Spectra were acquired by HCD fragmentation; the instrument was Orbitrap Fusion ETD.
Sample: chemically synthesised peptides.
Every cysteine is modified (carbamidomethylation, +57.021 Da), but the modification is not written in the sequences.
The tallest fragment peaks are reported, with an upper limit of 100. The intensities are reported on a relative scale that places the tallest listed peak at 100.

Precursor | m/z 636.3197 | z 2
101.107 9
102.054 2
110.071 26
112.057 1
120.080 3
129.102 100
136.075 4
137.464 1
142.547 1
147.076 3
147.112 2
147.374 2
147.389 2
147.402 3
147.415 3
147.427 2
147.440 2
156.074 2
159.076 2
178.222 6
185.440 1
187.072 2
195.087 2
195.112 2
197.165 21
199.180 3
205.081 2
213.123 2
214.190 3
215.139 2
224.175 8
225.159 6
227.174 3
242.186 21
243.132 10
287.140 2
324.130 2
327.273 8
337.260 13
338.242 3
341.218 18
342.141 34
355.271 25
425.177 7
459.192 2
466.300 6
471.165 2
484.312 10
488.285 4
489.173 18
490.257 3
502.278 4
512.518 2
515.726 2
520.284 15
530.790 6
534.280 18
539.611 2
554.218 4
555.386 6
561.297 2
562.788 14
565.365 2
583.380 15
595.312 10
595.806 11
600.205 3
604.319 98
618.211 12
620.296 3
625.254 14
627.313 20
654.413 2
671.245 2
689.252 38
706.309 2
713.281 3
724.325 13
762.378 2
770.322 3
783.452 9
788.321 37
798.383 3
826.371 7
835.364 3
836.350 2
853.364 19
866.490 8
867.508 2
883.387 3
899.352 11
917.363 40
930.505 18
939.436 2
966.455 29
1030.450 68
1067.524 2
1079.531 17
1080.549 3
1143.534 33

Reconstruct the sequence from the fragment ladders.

With a charge of 2+, the precursor at m/z 636.3197 amounts to 1270.625 Da as a neutral molecule.

y ions: C-terminus first, starting mass water plus a proton (19.018):
y? 205.081: +186.063 = a gap consistent with W, or A + D, or E + G
y? 342.141: +137.060 = H
y? 489.173: +147.032 = M(+15.99)
y? 618.211: +129.038 = E
y? 689.252: +71.041 = A
y? 788.321: +99.069 = V
y? 917.363: +129.042 = E
y? 1030.450: +113.087 = L/I
y? 1143.534: +113.084 = L/I
Last y ion to whole peptide (MH+): 128.10 = K

Stepping through the b ions from the N-terminus, beginning from a proton (1.007):
b2 242.186: +241.179 = a gap consistent with K + L/I
b3 355.271: +113.085 = L/I
b4 484.312: +129.041 = E
b5 583.380: +99.068 = V
b6 654.413: +71.033 = A
b7 783.452: +129.039 = E
b8 930.505: +147.053 = M(+15.99)
The gap from the last b ion to the whole peptide (MH+, less water) is 323.12, which corresponds to a gap, not read here

Combined: KLLEVAEM[Oxidation]H[gap 186.063]. These steps give only the mass of each gap. Mass does not tell L from I, so L stands for either.

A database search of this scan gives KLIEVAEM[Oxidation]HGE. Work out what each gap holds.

186.063 Da is GE, whose residues add up to 186.064.
The peptide's calculated mass is 1270.623 Da.

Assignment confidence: near certain, 99%
Marked peaks:
y2 +GE: 205.081
y3 +H: 342.141
y4 +M[Oxidation]: 489.173
y5 +E: 618.211
y6 +A: 689.252
y7 +V: 788.321
y8 +E: 917.363
y8++: 459.192
y9 +I: 1030.450
y9++: 515.726
y10 +L: 1143.534
b2 +KL: 242.186
b3 +I: 355.271
b4 +E: 484.312
b5 +V: 583.380
b6 +A: 654.413
b7 +E: 783.452
b8 +M[Oxidation]: 930.505
b9++ +H: 534.280
b10++ +G: 562.788
y2-H2O: 187.072
y3-H2O: 324.130
y4-CH4SO: 425.177
y4-H2O: 471.165
y5-CH4SO: 554.218
y5-H2O: 600.205
y6-CH4SO: 625.254
y6-H2O: 671.245
y7-CH4SO: 724.325
y7-H2O: 770.322
y8-CH4SO: 853.364
y8-H2O: 899.352
y9-CH4SO: 966.455
y10-CH4SO: 1079.531
b2-H2O: 224.175
b2-NH3: 225.159
b3-H2O: 337.260
b3-NH3: 338.242
b4-H2O: 466.300
b5-H2O: 565.365
b8-CH4SO: 866.490
a1: 101.107
a2: 214.190
a3: 327.273
a5: 555.386
precursor-CH4SO++: 604.319
precursor-H2O++: 627.313
internal HG: 195.087
internal LI-CO: 199.180
internal IE-CO: 215.139
internal LI: 227.174
internal IE: 243.132
immonium E: 102.054
immonium H: 110.071
y10-CH4SO iso1: 1080.549